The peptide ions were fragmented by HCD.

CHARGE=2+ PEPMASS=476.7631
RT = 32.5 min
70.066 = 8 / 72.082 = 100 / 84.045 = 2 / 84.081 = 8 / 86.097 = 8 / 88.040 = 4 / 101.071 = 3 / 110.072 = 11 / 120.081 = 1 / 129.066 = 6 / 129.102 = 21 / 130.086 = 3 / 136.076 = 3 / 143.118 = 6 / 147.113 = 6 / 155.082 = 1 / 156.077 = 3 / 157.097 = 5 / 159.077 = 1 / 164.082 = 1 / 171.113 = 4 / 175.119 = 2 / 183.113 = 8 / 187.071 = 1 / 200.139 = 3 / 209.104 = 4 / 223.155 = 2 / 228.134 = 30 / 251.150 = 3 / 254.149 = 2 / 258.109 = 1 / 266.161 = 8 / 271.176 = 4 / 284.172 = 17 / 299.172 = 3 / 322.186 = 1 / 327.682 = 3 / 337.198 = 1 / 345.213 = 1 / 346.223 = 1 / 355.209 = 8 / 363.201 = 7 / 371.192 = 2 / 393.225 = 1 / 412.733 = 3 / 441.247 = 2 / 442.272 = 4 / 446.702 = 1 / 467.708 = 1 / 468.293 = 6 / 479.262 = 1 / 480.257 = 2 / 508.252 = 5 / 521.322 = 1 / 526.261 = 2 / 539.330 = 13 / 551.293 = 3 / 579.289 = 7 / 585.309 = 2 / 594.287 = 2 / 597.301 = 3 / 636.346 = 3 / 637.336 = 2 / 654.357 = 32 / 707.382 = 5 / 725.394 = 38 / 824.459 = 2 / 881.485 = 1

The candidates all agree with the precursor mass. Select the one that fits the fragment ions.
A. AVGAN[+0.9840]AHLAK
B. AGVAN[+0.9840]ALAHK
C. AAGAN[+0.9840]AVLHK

B: AGVAN[+0.9840]ALAHK. Ion matches (b and y): 12 for A, 16 for B and 4 for C.

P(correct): 99%
Marked peaks: 72.082 imm. V | 725.394 y7 | 654.357 y6 | 228.134 b3 | 129.102 y1-18 | 284.172 y2 | 539.330 y5 | 110.072 imm. H | 355.209 y3 | 86.097 imm. L/I | 84.081 imm. K-17 | 266.161 y2-18 | 363.201 y7(2+) | 468.293 y4 | 147.113 y1 | 129.066 b2 | 143.118 internal VA-28 | 157.097 internal GV | 171.113 internal VA | 271.176 a4 | 209.104 internal AH | 412.733 y8(2+) | 130.086 y1-17 | 200.139 a3 | 101.071 a2 | 327.682 y6(2+) | 299.172 b4 | 441.247 y9(2+) | 637.336 y6-17 | 371.192 internal AN[+0.9840]AL | 824.459 y8 | 337.198 y3-18 | 187.071 internal AN[+0.9840] | 159.077 internal AN[+0.9840]-28 | 322.186 internal LAH | 258.109 internal AN[+0.9840]A | 393.225 internal ALAH | 881.485 y9